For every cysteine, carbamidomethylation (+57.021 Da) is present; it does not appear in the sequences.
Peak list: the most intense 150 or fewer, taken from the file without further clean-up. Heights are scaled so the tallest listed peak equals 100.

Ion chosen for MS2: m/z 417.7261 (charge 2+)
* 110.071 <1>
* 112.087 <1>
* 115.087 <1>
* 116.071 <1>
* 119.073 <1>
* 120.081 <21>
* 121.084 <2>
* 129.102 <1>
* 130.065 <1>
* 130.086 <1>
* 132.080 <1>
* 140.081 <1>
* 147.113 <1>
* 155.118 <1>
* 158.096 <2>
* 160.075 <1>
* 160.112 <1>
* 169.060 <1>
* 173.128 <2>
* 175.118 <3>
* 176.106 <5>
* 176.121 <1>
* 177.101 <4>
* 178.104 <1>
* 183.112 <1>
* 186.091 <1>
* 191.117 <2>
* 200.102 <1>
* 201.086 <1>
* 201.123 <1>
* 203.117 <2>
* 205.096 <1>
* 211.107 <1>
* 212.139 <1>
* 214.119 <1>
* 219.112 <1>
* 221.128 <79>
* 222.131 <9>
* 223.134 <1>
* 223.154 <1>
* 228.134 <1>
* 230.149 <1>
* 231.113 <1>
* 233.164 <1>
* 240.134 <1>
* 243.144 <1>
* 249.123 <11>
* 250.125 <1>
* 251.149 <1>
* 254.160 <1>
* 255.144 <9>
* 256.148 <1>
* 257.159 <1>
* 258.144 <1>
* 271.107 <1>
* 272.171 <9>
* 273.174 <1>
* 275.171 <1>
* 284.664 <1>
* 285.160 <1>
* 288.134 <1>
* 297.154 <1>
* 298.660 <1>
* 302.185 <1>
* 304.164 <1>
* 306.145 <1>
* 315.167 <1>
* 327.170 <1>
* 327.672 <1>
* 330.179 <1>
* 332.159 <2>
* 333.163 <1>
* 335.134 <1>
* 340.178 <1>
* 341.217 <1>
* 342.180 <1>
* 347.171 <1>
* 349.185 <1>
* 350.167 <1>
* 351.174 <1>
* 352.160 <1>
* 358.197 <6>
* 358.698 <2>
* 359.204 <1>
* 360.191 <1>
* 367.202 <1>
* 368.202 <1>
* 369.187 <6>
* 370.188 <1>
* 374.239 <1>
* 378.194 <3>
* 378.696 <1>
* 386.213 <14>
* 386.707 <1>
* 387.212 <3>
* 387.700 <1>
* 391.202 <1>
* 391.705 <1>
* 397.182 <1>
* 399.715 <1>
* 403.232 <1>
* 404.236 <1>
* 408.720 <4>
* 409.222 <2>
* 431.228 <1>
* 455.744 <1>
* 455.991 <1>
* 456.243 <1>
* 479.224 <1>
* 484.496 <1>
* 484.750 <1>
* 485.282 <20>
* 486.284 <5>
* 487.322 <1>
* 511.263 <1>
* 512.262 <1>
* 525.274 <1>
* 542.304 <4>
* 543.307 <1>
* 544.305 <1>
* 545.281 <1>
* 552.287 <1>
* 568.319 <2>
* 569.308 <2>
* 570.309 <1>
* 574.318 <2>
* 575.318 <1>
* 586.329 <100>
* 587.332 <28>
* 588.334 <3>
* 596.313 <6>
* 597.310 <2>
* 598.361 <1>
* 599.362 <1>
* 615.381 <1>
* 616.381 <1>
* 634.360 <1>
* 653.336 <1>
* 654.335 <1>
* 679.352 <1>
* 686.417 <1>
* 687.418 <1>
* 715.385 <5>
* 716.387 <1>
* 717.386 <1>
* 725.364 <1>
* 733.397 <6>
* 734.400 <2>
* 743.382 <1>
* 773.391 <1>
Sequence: TFTVNPR (confidence 99%)
Formula: C37H59N11O11; Calculated mass: 833.4396 Da; Mass error: -2.3 ppm; Explained intensity: 82%; Backbone bonds with an ion: 6 of 6; Neutral mass: 833.438 Da
Assigned peaks: 175.118 (y1 +R) | 272.171 (y2 +P) | 386.213 (y3 +N) | 485.282 (y4 +V) | 243.144 (y4^2+) | 586.329 (y5 +T) | 733.397 (y6 +F) | 367.202 (y6^2+) | 249.123 (b2 +TF) | 350.167 (b3 +T) | 254.160 (y2-18) | 255.144 (y2-17) | 368.202 (y3-18) | 369.187 (y3-17) | 568.319 (y5-18) | 284.664 (y5-18^2+) | 715.385 (y6-18) | 358.197 (y6-18^2+) | 231.113 (b2-18) | 332.159 (b3-18) | 431.228 (b4-18) | 221.128 (a2) | 408.720 (p-18^2+) | 173.128 (TV-28 internal) | 183.112 (TV-18 internal) | 201.123 (TV internal) | 214.119 (VN internal) | 297.154 (TVN-18 internal) | 315.167 (TVN internal) | 112.087 (imm(R-17)) | 120.081 (imm(F)) | 121.084 (imm(F) isotope) | 176.121 (y1 isotope) | 222.131 (a2 isotope) | 223.134 (a2 2nd isotope) | 250.125 (b2 isotope) | 256.148 (y2-17 isotope) | 273.174 (y2 isotope) | 333.163 (b3-18 isotope) | 351.174 (b3 isotope) | 358.698 (y6-18^2+ isotope) | 370.188 (y3-17 isotope) | 409.222 (p-18^2+ isotope) | 486.284 (y4 isotope) | 587.332 (y5 isotope) | 588.334 (y5 2nd isotope) | 716.387 (y6-18 isotope) | 717.386 (y6-18 2nd isotope) | 734.400 (y6 isotope)

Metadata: The sample analysed here came from Homo sapiens. Ions fragmented via HCD.